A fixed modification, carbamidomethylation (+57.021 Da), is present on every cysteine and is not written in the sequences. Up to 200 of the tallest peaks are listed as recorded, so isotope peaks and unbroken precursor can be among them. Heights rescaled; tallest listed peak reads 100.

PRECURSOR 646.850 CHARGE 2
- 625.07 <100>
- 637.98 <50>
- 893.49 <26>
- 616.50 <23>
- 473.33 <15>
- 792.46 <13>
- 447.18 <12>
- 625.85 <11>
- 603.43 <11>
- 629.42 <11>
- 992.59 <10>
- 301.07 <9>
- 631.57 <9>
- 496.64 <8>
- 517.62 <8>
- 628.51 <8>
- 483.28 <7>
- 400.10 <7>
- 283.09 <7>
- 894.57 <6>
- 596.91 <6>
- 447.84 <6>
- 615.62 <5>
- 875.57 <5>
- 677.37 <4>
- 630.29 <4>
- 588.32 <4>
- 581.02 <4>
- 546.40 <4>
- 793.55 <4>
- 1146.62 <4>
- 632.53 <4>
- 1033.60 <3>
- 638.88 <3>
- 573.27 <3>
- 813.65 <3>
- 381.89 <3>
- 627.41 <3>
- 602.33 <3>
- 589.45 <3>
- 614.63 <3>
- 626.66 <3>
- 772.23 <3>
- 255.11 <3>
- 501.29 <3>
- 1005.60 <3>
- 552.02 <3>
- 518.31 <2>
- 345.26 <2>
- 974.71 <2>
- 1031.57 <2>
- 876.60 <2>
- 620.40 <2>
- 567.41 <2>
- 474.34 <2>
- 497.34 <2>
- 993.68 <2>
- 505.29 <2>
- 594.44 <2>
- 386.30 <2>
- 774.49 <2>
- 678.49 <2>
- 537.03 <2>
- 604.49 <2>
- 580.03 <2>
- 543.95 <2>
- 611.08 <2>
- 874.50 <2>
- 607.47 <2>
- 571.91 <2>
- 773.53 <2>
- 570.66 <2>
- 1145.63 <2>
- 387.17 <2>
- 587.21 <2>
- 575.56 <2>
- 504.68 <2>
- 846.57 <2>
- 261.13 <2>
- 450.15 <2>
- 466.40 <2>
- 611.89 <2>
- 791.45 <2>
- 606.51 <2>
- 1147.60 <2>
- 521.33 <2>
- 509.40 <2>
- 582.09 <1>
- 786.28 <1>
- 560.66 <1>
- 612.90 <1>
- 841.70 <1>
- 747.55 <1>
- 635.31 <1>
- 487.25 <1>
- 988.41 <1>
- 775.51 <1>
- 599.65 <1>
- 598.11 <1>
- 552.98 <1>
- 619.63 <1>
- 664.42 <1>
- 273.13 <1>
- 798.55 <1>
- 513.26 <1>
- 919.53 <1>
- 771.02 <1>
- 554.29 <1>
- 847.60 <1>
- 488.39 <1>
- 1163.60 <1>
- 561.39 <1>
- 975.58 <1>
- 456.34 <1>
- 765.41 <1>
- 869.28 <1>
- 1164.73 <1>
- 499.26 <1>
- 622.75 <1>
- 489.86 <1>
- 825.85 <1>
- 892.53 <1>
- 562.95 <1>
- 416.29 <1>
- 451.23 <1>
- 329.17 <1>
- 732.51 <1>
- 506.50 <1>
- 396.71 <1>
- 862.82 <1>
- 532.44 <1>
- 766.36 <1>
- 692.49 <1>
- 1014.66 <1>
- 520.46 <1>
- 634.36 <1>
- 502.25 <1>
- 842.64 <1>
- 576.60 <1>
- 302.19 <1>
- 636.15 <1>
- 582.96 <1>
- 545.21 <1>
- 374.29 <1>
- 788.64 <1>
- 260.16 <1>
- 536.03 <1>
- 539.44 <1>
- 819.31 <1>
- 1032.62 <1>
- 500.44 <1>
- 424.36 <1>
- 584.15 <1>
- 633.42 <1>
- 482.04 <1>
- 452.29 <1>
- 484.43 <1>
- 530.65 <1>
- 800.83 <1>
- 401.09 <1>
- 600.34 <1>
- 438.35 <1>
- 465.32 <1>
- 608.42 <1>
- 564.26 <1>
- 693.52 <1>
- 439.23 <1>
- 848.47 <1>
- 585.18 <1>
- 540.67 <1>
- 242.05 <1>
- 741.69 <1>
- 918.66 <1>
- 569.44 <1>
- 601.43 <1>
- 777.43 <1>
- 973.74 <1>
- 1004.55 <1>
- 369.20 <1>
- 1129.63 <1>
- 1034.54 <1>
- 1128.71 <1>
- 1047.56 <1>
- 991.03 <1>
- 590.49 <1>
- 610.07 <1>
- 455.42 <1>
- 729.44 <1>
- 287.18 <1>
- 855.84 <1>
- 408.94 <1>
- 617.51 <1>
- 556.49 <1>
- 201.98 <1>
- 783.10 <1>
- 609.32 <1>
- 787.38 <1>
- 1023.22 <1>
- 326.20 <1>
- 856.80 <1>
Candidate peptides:
#1 (carb)-GTVVTFGDGRLK (85%)
#2 anything else (15%)
Modified residues: carbamylation on the N-terminus; Chemical formula: C56H93N17O18; Matched intensity: 34%; Species: Bacillus subtilis; Residues whose order the peaks leave open: F6-G7, G9-R10
Fragment annotation: y4 at 473.33, y5 at 588.32, y7 at 792.46, y8 at 893.49, y8²⁺ at 447.18, y9 at 992.59, y9²⁺ at 496.64, y10²⁺ at 546.40, y11²⁺ at 596.91, b3 at 301.07, b5 at 501.29, b10 at 1033.60, b11 at 1146.62, y6-H2O at 627.41, y7-H2O at 774.49, y8-H2O at 875.57, b3-H2O at 283.09, b5-H2O at 483.28, a6 at 620.40, a7 at 677.37, precursor-H2O²⁺ at 637.98, y4 13C at 474.34, b5-H2O 13C at 484.43, b5 13C at 502.25, y7 13C at 793.55, y8-H2O 13C at 876.60, y8 13C at 894.57, y9 13C at 993.68, b10 13C at 1034.54, b11 13C at 1147.60

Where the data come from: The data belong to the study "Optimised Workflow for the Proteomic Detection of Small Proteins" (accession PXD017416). The material is from Bacillus subtilis subsp. subtilis str. 168. Sample details: strain: 168 trp+; material: cells; extract: Lys-C digest; method: LTQ Orbitrap Elite, CID. Ions fragmented via CID. Low-resolution MS/MS; allow 0.5 m/z on fragment masses.